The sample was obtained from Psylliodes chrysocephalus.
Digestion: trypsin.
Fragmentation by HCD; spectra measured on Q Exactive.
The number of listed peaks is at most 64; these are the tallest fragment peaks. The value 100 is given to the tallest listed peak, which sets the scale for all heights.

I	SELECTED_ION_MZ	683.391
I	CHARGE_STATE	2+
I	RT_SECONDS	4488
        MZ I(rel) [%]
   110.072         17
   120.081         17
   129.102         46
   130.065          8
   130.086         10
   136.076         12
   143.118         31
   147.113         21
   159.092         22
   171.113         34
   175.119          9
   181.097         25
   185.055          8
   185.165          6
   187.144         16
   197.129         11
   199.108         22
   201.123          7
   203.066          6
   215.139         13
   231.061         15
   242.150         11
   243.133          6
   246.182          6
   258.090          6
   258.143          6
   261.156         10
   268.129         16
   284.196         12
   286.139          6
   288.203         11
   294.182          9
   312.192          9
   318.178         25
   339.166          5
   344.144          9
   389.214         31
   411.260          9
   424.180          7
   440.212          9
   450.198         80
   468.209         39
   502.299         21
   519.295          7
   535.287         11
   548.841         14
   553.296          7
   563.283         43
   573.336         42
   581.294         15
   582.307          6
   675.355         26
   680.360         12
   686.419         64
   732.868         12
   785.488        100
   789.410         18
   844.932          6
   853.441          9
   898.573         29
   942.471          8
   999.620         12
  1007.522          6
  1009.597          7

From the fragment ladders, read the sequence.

The precursor's neutral mass is 1364.767 Da, given m/z 683.391 and charge 2+.

y series, read from the C-terminus, starting from water plus a proton (19.018):
y1 147.113: +128.095 = K
y2 261.156: +114.043 = N
y3 318.178: +57.022 = G
y4 389.214: +71.036 = A
y5 502.299: +113.085 = L/I
y6 573.336: +71.037 = A
y7 686.419: +113.083 = L/I
y8 785.488: +99.069 = V
y9 898.573: +113.085 = L/I
y10 999.620: +101.047 = T
Final y -> MH+: 366.15 = residues not identified by this step

Take a proton (1.007) as the start and read the b series from the N-terminus:
b? 468.209: +467.202 = residues not identified by this step
b? 581.294: +113.085 = L/I
b? 680.360: +99.066 = V

So far the sequence reads <gap 366.15>TLVLALAGNK, with masses in place of the unread parts. I and L are not distinguished.

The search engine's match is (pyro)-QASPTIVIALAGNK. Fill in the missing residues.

366.15: (pyro)-QASP, 366.154 by calculation
Total: 1364.766 Da calculated, 1364.767 Da from the precursor.

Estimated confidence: 99%
Peak labels: 129.102 (y1-H2O), 130.086 (y1-NH3), 147.113 (y1), 171.113 (int PT-CO), 181.097 (int PT-H2O), 187.144 (int TI-CO), 197.129 (int TI-H2O), 199.108 (int PT), 215.139 (int TI), 242.150 (int LAG), 261.156 (y2), 268.129 (int SPT-H2O), 284.196 (int VIA), 286.139 (int SPT), 294.182 (int PTI-H2O), 312.192 (int PTI), 318.178 (y3), 389.214 (y4), 411.260 (int PTIV), 440.212 (a5), 450.198 (b5-H2O), 468.209 (b5), 502.299 (y5), 548.841 (y11++), 553.296 (a6), 563.283 (b6-H2O), 573.336 (y6), 581.294 (b6), 680.360 (b7), 686.419 (y7), 785.488 (y8), 898.573 (y9), 999.620 (y10)